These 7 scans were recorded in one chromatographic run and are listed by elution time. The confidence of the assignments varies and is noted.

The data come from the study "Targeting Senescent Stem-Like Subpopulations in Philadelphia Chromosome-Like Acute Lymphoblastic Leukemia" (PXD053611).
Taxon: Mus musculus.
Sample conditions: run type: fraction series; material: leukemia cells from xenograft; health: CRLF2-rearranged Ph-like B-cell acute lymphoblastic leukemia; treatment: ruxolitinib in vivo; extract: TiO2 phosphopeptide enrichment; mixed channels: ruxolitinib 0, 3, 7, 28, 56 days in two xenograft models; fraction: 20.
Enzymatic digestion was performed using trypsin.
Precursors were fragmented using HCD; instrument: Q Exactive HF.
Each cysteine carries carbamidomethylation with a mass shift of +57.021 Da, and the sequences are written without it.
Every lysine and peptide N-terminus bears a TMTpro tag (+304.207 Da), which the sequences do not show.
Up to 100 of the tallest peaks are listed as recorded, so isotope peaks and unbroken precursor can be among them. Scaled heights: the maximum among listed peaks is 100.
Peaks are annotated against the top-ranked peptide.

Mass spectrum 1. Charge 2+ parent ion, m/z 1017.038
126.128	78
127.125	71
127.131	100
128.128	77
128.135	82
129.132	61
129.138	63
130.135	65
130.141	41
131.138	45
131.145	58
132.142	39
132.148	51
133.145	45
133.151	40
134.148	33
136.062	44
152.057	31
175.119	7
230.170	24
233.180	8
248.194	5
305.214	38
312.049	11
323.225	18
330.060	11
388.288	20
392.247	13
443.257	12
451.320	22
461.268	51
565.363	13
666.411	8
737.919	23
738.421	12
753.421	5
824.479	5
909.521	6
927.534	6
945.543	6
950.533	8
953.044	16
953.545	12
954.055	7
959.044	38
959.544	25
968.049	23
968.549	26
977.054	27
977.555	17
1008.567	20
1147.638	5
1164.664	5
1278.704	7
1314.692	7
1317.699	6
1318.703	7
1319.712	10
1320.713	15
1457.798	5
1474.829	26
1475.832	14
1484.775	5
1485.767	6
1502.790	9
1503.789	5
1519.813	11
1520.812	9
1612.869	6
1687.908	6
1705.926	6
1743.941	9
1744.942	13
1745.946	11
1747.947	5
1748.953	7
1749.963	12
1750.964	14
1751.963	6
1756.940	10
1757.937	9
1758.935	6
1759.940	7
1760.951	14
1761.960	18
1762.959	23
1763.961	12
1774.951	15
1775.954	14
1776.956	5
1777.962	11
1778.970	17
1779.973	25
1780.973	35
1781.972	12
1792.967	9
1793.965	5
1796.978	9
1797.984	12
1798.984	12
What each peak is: 451.320 is y1 | 565.363 is y2 | 666.411 is y3 | 824.479 is y5 | 1008.567 is y7 | 1164.664 is y8 | 1278.704 is y9 | 1474.829 is y11 | 737.919 is y11++ | 392.247 is b1 | 1147.638 is y8-NH3 | 1457.798 is y11-NH3 | 461.268 is b2-H3PO4 | 927.534 is b6-H3PO4 | 1484.775 is b12-H3PO4 | 968.049 is precursor-H3PO4++ | 305.214 is tag ion | 126.128 is reporter | 127.125 is reporter | 127.131 is reporter | 128.128 is reporter | 128.135 is reporter | 129.132 is reporter | 129.138 is reporter | 130.135 is reporter | 130.141 is reporter | 131.138 is reporter | 131.145 is reporter | 132.142 is reporter | 132.148 is reporter | 133.145 is reporter | 133.151 is reporter | 134.148 is reporter | 738.421 is y11++ iso1 | 968.549 is precursor-H3PO4++ iso1 | 1475.832 is y11 iso1 | 1485.767 is b12-H3PO4 iso1
Sequence: SS[Phospho]PVNRPSSATNK
How sure: 99%
Molecular formula: C70[13C]14H144N21[15N]4O30P
Monoisotopic mass: 2032.0600 Da
Intensity explained: 61%
Bonds covered: 9 of 12
Protein: E1A-binding protein p400 (Ep400, Q8CHI8)

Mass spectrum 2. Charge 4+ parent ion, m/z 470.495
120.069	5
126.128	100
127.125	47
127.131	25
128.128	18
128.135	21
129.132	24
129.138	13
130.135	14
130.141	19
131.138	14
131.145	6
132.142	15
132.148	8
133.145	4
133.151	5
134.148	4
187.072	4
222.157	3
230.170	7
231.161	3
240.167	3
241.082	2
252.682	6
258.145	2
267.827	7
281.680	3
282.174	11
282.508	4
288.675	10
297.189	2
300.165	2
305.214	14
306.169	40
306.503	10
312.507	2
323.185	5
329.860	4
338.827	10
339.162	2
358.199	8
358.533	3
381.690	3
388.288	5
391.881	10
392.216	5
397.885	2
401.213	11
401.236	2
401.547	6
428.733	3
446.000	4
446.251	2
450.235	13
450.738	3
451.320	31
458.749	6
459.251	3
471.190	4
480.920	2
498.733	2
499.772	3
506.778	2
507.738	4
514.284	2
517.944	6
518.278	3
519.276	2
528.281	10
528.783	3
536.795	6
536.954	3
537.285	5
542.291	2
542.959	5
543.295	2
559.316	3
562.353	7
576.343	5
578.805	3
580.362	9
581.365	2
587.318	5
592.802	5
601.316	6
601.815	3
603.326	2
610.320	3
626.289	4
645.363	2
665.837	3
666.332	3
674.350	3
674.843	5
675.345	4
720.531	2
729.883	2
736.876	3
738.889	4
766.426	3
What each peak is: 451.320 is y1 | 580.362 is y2 | 766.426 is y4 | 231.161 is b1++ | 576.343 is b2 | 288.675 is b2++ | 507.738 is b5++ | 338.827 is b5+++ | 562.353 is y2-H2O | 281.680 is y2-H2O++ | 282.174 is y2-NH3++ | 603.326 is y8-H3PO4++ | 559.316 is b2-NH3 | 645.363 is b3-H3PO4 | 323.185 is b3-H3PO4++ | 401.236 is b4-H3PO4++ | 458.749 is b5-H3PO4++ | 498.733 is b5-H2O++ | 536.795 is b7-H3PO4++ | 601.316 is b8-H3PO4++ | 665.837 is b9-H3PO4++ | 446.000 is precursor-H3PO4++++ | 305.214 is tag ion | 126.128 is reporter | 127.125 is reporter | 127.131 is reporter | 128.128 is reporter | 128.135 is reporter | 129.132 is reporter | 129.138 is reporter | 130.135 is reporter | 130.141 is reporter | 131.138 is reporter | 131.145 is reporter | 132.142 is reporter | 132.148 is reporter | 133.145 is reporter | 133.151 is reporter | 134.148 is reporter | 339.162 is b5+++ iso1 | 446.251 is precursor-H3PO4++++ iso1 | 459.251 is b5-H3PO4++ iso1 | 581.365 is y2 iso1 | 601.815 is b8-H3PO4++ iso1
Sequence: RDS[Phospho]RDVGEEK
How sure: 99%
Molecular formula: C62[13C]14H130N19[15N]4O29P
Monoisotopic mass: 1877.9494 Da
Intensity explained: 64%
Bonds covered: 6 of 9
Protein: Ankyrin-1 (Ank1, Q02357)

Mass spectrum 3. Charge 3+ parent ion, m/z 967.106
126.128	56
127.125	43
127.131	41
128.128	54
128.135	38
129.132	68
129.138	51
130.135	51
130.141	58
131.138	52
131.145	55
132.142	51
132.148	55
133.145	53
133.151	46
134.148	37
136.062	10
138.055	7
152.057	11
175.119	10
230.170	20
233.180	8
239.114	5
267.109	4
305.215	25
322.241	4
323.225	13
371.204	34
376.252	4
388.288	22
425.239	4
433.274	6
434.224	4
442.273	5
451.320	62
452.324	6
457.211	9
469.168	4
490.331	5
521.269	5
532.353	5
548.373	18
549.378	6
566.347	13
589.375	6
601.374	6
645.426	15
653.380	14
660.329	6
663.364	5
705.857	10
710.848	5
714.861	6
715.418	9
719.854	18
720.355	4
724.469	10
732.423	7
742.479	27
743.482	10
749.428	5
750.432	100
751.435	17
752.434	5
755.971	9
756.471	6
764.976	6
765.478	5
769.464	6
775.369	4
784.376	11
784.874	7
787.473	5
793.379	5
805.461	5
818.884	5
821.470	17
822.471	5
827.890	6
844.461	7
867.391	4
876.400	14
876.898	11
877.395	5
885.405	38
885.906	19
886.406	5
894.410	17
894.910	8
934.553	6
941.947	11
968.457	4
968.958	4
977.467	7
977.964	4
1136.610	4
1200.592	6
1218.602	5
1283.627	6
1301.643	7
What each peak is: 451.320 is y1 | 566.347 is y2 | 653.380 is y3 | 750.432 is y4 | 821.470 is y5 | 934.553 is y6 | 433.274 is b1 | 589.375 is b2 | 732.423 is y4-H2O | 715.418 is b4-H2O | 844.461 is b5-H2O | 1218.602 is b9-H3PO4 | 660.329 is b10-H3PO4++ | 793.379 is b12-H3PO4++ | 305.215 is tag ion | 126.128 is reporter | 127.125 is reporter | 127.131 is reporter | 128.128 is reporter | 128.135 is reporter | 129.132 is reporter | 129.138 is reporter | 130.135 is reporter | 130.141 is reporter | 131.138 is reporter | 131.145 is reporter | 132.142 is reporter | 132.148 is reporter | 133.145 is reporter | 133.151 is reporter | 134.148 is reporter | 452.324 is y1 iso1 | 751.435 is y4 iso1 | 752.434 is y4 iso2 | 822.471 is y5 iso1
Sequence: QRGSET[Phospho]GSETHES[Phospho]DLAPSDK
How sure: 45%
Next best: QRGSETGS[Phospho]ETHES[Phospho]DLAPSDK, 25%; QRGS[Phospho]ETGSETHES[Phospho]DLAPSDK, 20%; QRGSET[Phospho]GSET[Phospho]HESDLAPSDK, 5%
These differ only in where the modification sits.
Protein: Protein PRRC2A (Prrc2a, Q7TSC1)

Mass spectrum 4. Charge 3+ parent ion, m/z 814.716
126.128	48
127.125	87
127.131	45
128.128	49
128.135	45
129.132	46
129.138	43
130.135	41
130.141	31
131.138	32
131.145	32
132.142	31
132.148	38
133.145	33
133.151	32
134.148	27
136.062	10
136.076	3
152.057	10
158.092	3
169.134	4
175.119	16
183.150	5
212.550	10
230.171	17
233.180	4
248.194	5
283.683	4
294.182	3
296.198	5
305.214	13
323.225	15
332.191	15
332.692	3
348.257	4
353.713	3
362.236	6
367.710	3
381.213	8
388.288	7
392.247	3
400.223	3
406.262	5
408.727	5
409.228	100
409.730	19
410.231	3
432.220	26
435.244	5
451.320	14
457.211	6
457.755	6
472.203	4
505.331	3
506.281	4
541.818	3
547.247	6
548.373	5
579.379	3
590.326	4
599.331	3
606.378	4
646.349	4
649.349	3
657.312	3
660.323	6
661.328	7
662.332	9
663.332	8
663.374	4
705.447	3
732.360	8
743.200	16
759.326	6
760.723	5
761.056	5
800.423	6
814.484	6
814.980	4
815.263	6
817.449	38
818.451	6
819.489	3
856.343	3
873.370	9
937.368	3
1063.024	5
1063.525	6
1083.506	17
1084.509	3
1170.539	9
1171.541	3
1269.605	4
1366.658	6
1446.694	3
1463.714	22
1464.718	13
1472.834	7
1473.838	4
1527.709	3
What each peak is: 175.119 is y1 | 432.220 is y3 | 547.247 is y4 | 937.368 is y7 | 1527.709 is y13 | 392.247 is b1 | 663.374 is b3 | 332.191 is b3++ | 367.710 is b4++ | 158.092 is y1-NH3 | 759.326 is y6-CH4SO | 873.370 is y7-CH4SO | 1083.506 is y9-CH4SO | 1170.539 is y10-CH4SO | 1269.605 is y11-CH4SO | 1366.658 is y12-CH4SO | 1463.714 is y13-CH4SO | 646.349 is b3-NH3 | 817.449 is b5-H3PO4 | 409.228 is b5-H3PO4++ | 457.755 is b6-H3PO4++ | 506.281 is b7-H3PO4++ | 599.331 is b9-H3PO4++ | 294.182 is internal PPV | 381.213 is internal PPVS | 305.214 is tag ion | 126.128 is reporter | 127.125 is reporter | 127.131 is reporter | 128.128 is reporter | 128.135 is reporter | 129.132 is reporter | 129.138 is reporter | 130.135 is reporter | 130.141 is reporter | 131.138 is reporter | 131.145 is reporter | 132.142 is reporter | 132.148 is reporter | 133.145 is reporter | 133.151 is reporter | 134.148 is reporter | 332.692 is b3++ iso1 | 409.730 is b5-H3PO4++ iso1 | 410.231 is b5-H3PO4++ iso2 | 818.451 is b5-H3PO4 iso1 | 1084.509 is y9-CH4SO iso1 | 1171.541 is y10-CH4SO iso1 | 1464.718 is y13-CH4SO iso1
Sequence: SRDAT[Phospho]PPVSPINM[Oxidation]EDQER
How sure: 99%
Molecular formula: C91[13C]7H162N27[15N]2O39PS
Monoisotopic mass: 2441.1219 Da
Intensity explained: 77%
Bonds covered: 8 of 17
Protein: Transcription factor JunB (Junb, P09450)

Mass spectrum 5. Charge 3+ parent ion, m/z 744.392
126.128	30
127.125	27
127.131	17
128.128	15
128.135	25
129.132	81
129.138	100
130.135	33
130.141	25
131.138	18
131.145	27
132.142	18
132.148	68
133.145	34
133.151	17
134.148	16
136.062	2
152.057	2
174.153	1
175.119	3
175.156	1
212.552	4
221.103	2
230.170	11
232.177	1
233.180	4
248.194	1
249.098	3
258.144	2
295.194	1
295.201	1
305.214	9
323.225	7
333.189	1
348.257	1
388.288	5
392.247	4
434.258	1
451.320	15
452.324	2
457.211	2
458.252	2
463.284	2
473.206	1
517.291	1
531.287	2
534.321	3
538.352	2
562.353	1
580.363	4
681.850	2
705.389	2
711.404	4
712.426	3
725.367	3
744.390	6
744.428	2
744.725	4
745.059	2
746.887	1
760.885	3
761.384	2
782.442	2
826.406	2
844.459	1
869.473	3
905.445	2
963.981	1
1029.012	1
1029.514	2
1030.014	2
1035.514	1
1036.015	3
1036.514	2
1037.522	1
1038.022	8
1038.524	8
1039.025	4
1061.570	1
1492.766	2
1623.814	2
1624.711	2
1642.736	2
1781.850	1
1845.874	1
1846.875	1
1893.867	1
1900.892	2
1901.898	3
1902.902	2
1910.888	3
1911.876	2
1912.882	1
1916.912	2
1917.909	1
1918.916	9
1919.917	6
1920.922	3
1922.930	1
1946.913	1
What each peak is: 451.320 is y1 | 580.363 is y2 | 711.404 is y3 | 782.442 is y4 | 869.473 is y5 | 392.247 is b1 | 463.284 is b2 | 534.321 is b3 | 705.389 is b5 | 1061.570 is b8 | 531.287 is b8++ | 681.850 is b11++ | 725.367 is b12++ | 760.885 is b13++ | 826.406 is b14++ | 562.353 is y2-H2O | 844.459 is b6-NH3 | 458.252 is b7-NH3++ | 744.390 is precursor+++ | 305.214 is tag ion | 126.128 is reporter | 127.125 is reporter | 127.131 is reporter | 128.128 is reporter | 128.135 is reporter | 129.132 is reporter | 129.138 is reporter | 130.135 is reporter | 130.141 is reporter | 131.138 is reporter | 131.145 is reporter | 132.142 is reporter | 132.148 is reporter | 133.145 is reporter | 133.151 is reporter | 134.148 is reporter | 452.324 is y1 iso1 | 744.725 is precursor+++ iso1 | 745.059 is precursor+++ iso2 | 761.384 is b13++ iso1
Sequence: SAAGNRAEATESAMEK
How sure: 99%
Molecular formula: C79[13C]14H157N23[15N]4O33S
Monoisotopic mass: 2230.1509 Da
Intensity explained: 80%
Bonds covered: 10 of 15
Protein: Heterogeneous nuclear ribonucleoproteins A2/B1 (Hnrnpa2b1, A0ABA7IW04)

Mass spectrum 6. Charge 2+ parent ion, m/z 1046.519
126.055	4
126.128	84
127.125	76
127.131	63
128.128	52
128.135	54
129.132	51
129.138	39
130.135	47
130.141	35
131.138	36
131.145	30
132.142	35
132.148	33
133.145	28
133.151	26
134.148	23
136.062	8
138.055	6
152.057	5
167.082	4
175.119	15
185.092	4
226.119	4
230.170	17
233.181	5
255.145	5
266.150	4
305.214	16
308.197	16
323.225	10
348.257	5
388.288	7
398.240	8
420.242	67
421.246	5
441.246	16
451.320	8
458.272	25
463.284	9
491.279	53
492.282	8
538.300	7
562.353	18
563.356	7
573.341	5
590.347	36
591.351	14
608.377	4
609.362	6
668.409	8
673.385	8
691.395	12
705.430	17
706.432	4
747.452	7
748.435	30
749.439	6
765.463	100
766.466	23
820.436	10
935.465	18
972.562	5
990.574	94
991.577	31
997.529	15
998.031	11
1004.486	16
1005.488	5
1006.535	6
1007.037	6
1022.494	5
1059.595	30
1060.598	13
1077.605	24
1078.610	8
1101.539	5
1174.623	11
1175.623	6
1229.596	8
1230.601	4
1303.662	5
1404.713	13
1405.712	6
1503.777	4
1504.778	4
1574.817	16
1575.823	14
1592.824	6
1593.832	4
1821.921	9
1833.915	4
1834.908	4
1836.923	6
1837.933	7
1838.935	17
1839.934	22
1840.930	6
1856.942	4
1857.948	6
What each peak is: 175.119 is y1 | 458.272 is y4 | 668.409 is y6 | 765.463 is y7 | 990.574 is y9 | 420.242 is b1 | 491.279 is b2 | 590.347 is b3 | 691.395 is b4 | 820.436 is b5 | 935.465 is b6 | 441.246 is y4-NH3 | 747.452 is y7-H2O | 748.435 is y7-NH3 | 972.562 is y9-H2O | 1059.595 is y10-H3PO4 | 1174.623 is y11-H3PO4 | 1303.662 is y12-H3PO4 | 1404.713 is y13-H3PO4 | 1503.777 is y14-H3PO4 | 1574.817 is y15-H3PO4 | 673.385 is b4-H2O | 1004.486 is b7-H3PO4 | 1101.539 is b8-H3PO4 | 1229.596 is b9-H3PO4 | 463.284 is a2 | 562.353 is a3 | 997.529 is precursor-H3PO4++ | 167.082 is internal PS-H2O | 185.092 is internal PS | 226.119 is internal PQ | 308.197 is internal PPL | 492.282 is internal PPLPS | 591.351 is internal PPLPSV | 305.214 is tag ion | 126.128 is reporter | 127.125 is reporter | 127.131 is reporter | 128.128 is reporter | 128.135 is reporter | 129.132 is reporter | 129.138 is reporter | 130.135 is reporter | 130.141 is reporter | 131.138 is reporter | 131.145 is reporter | 132.142 is reporter | 132.148 is reporter | 133.145 is reporter | 133.151 is reporter | 134.148 is reporter | 421.246 is b1 iso1 | 563.356 is a3 iso1 | 749.439 is y7-NH3 iso1 | 766.466 is y7 iso1 | 991.577 is y9 iso1 | 998.031 is precursor-H3PO4++ iso1 | 1005.488 is b7-H3PO4 iso1 | 1060.598 is y10-H3PO4 iso1 | 1175.623 is y11-H3PO4 iso1 | 1230.601 is b9-H3PO4 iso1 | 1405.712 is y13-H3PO4 iso1 | 1504.778 is y14-H3PO4 iso1 | 1575.823 is y15-H3PO4 iso1
Sequence: DAVTEDS[Phospho]PQPPLPSVR
How sure: 99%
Molecular formula: C81[13C]7H144N21[15N]2O33P
Monoisotopic mass: 2091.0210 Da
Intensity explained: 85%
Bonds covered: 11 of 15

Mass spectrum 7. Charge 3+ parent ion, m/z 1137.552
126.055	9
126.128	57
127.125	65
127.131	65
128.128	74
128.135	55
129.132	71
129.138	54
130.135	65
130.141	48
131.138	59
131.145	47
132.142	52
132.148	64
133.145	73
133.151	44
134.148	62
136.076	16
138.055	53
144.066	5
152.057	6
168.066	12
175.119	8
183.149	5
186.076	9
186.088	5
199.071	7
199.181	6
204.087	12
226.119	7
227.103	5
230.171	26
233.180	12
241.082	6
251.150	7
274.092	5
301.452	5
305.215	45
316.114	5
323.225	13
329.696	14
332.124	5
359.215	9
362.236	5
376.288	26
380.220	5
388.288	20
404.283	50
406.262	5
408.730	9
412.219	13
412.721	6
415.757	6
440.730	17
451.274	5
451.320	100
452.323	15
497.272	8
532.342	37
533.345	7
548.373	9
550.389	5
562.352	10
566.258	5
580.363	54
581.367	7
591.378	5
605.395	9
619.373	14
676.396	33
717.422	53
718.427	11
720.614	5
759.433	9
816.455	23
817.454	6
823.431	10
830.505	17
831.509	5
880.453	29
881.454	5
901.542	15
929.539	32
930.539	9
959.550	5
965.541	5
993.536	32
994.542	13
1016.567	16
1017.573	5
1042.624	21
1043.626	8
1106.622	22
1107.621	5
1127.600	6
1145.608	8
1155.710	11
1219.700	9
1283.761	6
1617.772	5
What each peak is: 451.320 is y1 | 580.363 is y2 | 717.422 is y3 | 359.215 is y3++ | 830.505 is y4 | 415.757 is y4++ | 959.550 is y5 | 1016.567 is y6 | 1145.608 is y7 | 404.283 is b1 | 532.342 is b2 | 619.373 is b3 | 676.396 is b4 | 823.431 is b5 | 880.453 is b6 | 993.536 is b7 | 1106.622 is b8 | 1219.700 is b9 | 562.352 is y2-H2O | 1127.600 is y7-H2O | 759.433 is b5-CH4SO | 816.455 is b6-CH4SO | 929.539 is b7-CH4SO | 1042.624 is b8-CH4SO | 1155.710 is b9-CH4SO | 1283.761 is b10-CH4SO | 376.288 is a1 | 591.378 is a3 | 965.541 is a7 | 186.088 is internal QG | 251.150 is internal IH | 316.114 is internal EEG | 136.076 is imm Y | 305.215 is tag ion | 126.128 is reporter | 127.125 is reporter | 127.131 is reporter | 128.128 is reporter | 128.135 is reporter | 129.132 is reporter | 129.138 is reporter | 130.135 is reporter | 130.141 is reporter | 131.138 is reporter | 131.145 is reporter | 132.142 is reporter | 132.148 is reporter | 133.145 is reporter | 133.151 is reporter | 134.148 is reporter | 452.323 is y1 iso1 | 533.345 is b2 iso1 | 581.367 is y2 iso1 | 718.427 is y3 iso1 | 817.454 is b6-CH4SO iso1 | 831.509 is y4 iso1 | 881.454 is b6 iso1 | 930.539 is b7-CH4SO iso1 | 994.542 is b7 iso1 | 1017.573 is y6 iso1 | 1043.626 is b8-CH4SO iso1 | 1107.621 is b8 iso1
Sequence: VQSGM[Oxidation]GLILQGYES[Phospho]GSEEEGEIHEK
How sure: 45%
Next best: VQSGM[Oxidation]GLILQGYESGS[Phospho]EEEGEIHEK, 35%; VQSGM[Oxidation]GLILQGY[Phospho]ESGSEEEGEIHEK, 20%
These differ only in where the modification sits.